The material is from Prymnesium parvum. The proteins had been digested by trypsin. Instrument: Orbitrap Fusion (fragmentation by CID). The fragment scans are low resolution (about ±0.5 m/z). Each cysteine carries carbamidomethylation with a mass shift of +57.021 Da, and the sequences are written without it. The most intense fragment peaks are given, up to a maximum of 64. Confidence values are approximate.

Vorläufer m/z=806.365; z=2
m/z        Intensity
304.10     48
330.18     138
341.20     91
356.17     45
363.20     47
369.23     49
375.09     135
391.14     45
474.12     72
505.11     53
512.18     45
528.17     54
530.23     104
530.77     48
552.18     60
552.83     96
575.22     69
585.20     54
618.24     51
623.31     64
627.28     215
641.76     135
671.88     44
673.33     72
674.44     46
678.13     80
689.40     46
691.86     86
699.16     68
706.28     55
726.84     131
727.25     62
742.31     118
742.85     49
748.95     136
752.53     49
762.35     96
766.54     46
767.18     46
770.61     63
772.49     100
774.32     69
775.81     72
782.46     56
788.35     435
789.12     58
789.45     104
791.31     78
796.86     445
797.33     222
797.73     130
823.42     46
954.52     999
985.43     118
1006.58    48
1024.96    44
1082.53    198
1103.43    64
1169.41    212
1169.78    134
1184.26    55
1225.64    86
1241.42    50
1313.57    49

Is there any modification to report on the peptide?
No, none.

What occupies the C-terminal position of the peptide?
R = arginine.

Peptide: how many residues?
14 residues long.

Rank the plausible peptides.
DVDLSKPDDYMASR (firm, 99%)

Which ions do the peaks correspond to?
330.18 (b_3), 512.18 (b_5-H2O), 530.23 (b_5), 627.28 (y_5), 641.76 (y_11²⁺), 742.31 (y_6), 748.95 (y_13²⁺), 797.33 (prec-H2O²⁺), 954.52 (y_8), 985.43 (b_9), 1082.53 (y_9), 1169.41 (y_10)

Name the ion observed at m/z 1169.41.
You are looking at y_10 at m/z 1169.41, which corresponds to the last 10 residues (SKPDDYMASR), charge 1+.

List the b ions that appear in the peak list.
b3, b5 and b9.